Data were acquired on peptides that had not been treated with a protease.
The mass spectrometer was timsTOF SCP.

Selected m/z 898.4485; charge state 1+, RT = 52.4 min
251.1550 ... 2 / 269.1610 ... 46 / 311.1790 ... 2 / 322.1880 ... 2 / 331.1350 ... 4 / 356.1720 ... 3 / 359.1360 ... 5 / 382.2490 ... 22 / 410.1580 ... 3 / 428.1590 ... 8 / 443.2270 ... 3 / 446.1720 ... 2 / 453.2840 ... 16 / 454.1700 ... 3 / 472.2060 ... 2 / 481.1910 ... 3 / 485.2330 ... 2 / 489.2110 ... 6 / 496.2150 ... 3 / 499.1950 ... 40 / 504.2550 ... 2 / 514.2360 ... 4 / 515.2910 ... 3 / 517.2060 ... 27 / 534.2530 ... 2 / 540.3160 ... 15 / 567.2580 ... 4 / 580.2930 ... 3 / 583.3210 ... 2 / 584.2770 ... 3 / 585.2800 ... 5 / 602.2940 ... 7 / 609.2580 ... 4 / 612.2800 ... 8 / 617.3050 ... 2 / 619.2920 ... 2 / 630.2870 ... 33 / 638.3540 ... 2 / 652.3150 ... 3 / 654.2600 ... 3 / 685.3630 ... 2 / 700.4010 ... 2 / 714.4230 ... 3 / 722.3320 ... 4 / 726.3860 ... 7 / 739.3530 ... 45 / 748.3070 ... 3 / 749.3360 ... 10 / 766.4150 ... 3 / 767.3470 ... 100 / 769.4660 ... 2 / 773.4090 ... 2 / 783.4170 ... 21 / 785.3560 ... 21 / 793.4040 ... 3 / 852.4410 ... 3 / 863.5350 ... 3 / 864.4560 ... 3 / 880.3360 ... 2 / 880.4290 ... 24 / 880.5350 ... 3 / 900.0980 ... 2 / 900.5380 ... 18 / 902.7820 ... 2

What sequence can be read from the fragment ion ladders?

For precursor m/z 898.4485 and charge 1+: neutral mass 897.441 Da.

The y ions, taken from the C-terminus, build up from water plus a proton (19.018):
y2 269.1610: +250.1432 = maybe H + L/I; order not shown
y3 382.2490: +113.0880 = L/I
y4 453.2840: +71.0350 = A
y5 540.3160: +87.0320 = S
y6 726.3860: +186.0700 = W
y7 783.4170: +57.0310 = G
MH+ minus the last y ion: 115.03 = D

b series | from N-terminus | start H+ (1.007):
b? 359.1360: +358.1287 = a gap of unknown composition
b? 446.1720: +87.0360 = S
b? 517.2060: +71.0340 = A
b? 630.2870: +113.0810 = L/I
b? 767.3470: +137.0600 = H
From the last b ion to the whole peptide (MH+ - H2O): 113.09 = L/I

The peptide comes out as DGWSALHI, calculated mass 897.434 Da. The masses do not tell L from I, so that choice is not read from the ladders.

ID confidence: high, 99%
Labelled peaks:
251.1550  y_2-H2O
269.1610  y_2
322.1880  ALH internal
359.1360  b_3
382.2490  y_3
428.1590  b_4-H2O
446.1720  b_4
453.2840  y_4
489.2110  a_5
499.1950  b_5-H2O
517.2060  b_5
540.3160  y_5
602.2940  a_6
612.2800  b_6-H2O
630.2870  b_6
726.3860  y_6
739.3530  a_7
749.3360  b_7-H2O
767.3470  b_7
783.4170  y_7
880.4290  parent-H2O